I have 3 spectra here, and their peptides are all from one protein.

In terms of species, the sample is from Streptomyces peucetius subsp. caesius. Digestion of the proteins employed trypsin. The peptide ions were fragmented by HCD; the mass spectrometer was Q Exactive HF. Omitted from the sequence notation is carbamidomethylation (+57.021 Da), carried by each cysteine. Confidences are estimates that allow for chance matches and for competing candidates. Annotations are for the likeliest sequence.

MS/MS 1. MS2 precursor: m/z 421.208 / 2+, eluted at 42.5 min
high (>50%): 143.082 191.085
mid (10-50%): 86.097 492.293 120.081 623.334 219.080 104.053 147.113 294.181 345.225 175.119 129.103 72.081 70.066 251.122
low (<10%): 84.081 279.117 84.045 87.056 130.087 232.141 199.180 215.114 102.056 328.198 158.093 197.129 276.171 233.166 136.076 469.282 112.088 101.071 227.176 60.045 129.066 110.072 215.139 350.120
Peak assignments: 175.12 is y1 +R, 232.14 is y2 +G, 345.23 is y3 +I, 492.29 is y4 +F, 623.33 is y5 +M, 219.08 is b2 +SM, 350.12 is b3 +M, 158.09 is y1-NH3, 215.11 is y2-NH3, 328.20 is y3-NH3, 60.05 is a1, 191.09 is a2, 251.12 is MF-CO internal, 279.12 is MF internal, 86.10 is immonium L/I, 104.05 is immonium M, 112.09 is immonium R-NH3, 120.08 is immonium F
Possible peptides:
#1 SMMFIGR	high

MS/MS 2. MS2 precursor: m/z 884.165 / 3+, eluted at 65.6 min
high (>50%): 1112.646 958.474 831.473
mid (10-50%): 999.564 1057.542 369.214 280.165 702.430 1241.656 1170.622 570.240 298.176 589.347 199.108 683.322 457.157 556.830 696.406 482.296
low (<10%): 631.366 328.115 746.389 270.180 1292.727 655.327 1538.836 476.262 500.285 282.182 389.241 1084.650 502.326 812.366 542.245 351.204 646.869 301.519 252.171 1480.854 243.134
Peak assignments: 389.24 is y3 +LEK, 502.33 is y4 +L, 631.37 is y5 +E, 746.39 is y6 +D, 958.47 is y8 +PD, 1057.54 is y9 +V, 1170.62 is y10 +I, 1241.66 is y11 +A, 1538.84 is y14 +PTV, 476.26 is b5, 589.35 is b6 +L, 702.43 is b7 +I, 831.47 is b8 +E, 999.56 is b10 +PA, 500.29 is b10^2, 1112.65 is b11 +L, 556.83 is b11^2, 1480.85 is b15, 1292.73 is b13-H2O, 646.87 is b13-H2O^2, 696.41 is b14-H2O^2, 1084.65 is a11, 199.11 is PT internal, 243.13 is IE internal, 280.17 is PTV-H2O internal, 282.18 is PLA internal, 298.18 is PTV internal, 328.12 is PDD internal, 369.21 is PTVA internal, 457.16 is PDDE internal, 482.30 is PTVAI internal, 570.24 is PDDEL internal, 683.32 is PDDELL internal
Possible peptides:
#1 HGPLALIEPALPTVAIVPDDELLEK	high

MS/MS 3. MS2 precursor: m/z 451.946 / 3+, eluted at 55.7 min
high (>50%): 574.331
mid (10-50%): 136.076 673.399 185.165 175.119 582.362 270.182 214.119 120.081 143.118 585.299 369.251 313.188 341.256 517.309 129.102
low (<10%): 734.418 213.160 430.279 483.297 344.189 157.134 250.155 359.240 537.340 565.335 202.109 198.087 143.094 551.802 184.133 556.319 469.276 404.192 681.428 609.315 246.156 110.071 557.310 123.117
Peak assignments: 175.12 is y1 +R, 246.16 is y2 +A, 359.24 is y3 +I, 430.28 is y4 +A, 517.31 is y5 +S, 574.33 is y6 +G, 673.40 is y7 +V, 213.16 is b2 +VL, 270.18 is b3 +G, 369.25 is b4 +V, 582.36 is b6 +VN, 681.43 is b7 +V, 250.16 is y5-H2O^2, 556.32 is y6-H2O, 557.31 is y6-NH3, 565.34 is b6-NH3, 185.17 is a2, 341.26 is a4, 214.12 is VN internal, 313.19 is VVN internal
Possible peptides:
#1 VLGVVNVVGSAIAR	high

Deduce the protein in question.
Glutamine--fructose-6-phosphate aminotransferase [isomerizing] (glmS, A0ABY6I5J6).

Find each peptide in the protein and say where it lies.
VLGVVNVVGSAIAR (371-384), SMMFIGR (467-473), HGPLALIEPALPTVAIVPDDELLEK (505-529).

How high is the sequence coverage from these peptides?
Covered: 46 of 605 residues = 8%.